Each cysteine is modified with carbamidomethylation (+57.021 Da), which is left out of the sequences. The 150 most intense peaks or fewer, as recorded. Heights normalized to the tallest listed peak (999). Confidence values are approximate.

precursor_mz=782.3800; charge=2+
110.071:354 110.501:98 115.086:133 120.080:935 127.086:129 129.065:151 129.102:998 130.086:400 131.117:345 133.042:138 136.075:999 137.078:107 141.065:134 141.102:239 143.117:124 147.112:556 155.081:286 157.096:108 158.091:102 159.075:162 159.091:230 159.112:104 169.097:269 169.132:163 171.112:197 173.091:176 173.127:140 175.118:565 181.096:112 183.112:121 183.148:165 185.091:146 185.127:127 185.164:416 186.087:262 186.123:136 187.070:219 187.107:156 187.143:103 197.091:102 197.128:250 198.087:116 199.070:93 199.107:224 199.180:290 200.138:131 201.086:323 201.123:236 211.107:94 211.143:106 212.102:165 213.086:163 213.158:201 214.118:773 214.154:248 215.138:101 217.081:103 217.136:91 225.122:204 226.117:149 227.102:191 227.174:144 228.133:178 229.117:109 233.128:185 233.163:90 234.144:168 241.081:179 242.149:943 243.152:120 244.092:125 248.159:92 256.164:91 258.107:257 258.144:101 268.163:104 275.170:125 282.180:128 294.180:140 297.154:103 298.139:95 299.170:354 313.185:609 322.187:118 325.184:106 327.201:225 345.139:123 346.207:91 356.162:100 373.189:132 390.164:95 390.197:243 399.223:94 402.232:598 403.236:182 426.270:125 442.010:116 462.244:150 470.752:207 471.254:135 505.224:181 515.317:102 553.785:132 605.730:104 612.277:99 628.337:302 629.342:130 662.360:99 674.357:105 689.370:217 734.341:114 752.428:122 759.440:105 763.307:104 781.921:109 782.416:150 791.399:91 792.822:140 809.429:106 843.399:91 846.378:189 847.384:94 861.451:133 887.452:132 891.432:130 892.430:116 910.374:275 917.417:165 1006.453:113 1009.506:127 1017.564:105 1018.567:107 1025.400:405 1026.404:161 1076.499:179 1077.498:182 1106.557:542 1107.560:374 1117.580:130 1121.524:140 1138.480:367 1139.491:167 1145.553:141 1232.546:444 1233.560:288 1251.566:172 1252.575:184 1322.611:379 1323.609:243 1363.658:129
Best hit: LQALLDFEEDGGEK
Estimated probability: 0.99
PTMs: none
Formula: C68H106N16O26
Error: -0.6 ppm
Matched intensity: 27%
Protein: Major vault protein (MVP, A0A671WGR6)
Protein positions: 136-149
Taxon: Sparus aurata
Precursor neutral mass: 1562.745 Da
Stretches of unproven order: L1-Q2, G11-E13
Interpreted peaks:
120.080	immonium F
129.102	y1-H2O+
130.086	y1-NH3+
147.112	y1+
214.154	a2+
225.122	b2-NH3+
242.149	b2+
243.152	b2+ isotope
244.092	internal GGE
258.144	y2-H2O+
313.185	b3+
390.197	y4+
426.270	b4+
505.224	y5+
763.307	y7+
910.374	y8+
1025.400	y9+
1026.404	y9+ isotope
1138.480	y10+
1139.491	y10+ isotope
1251.566	y11+
1252.575	y11+ isotope
1322.611	y12+
1323.609	y12+ isotope

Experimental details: The analysed material came from Sparus aurata. The sample: material: skin mucus; treatment: hypoxia. Cleavage enzyme: trypsin. The spectra were recorded on Q Exactive.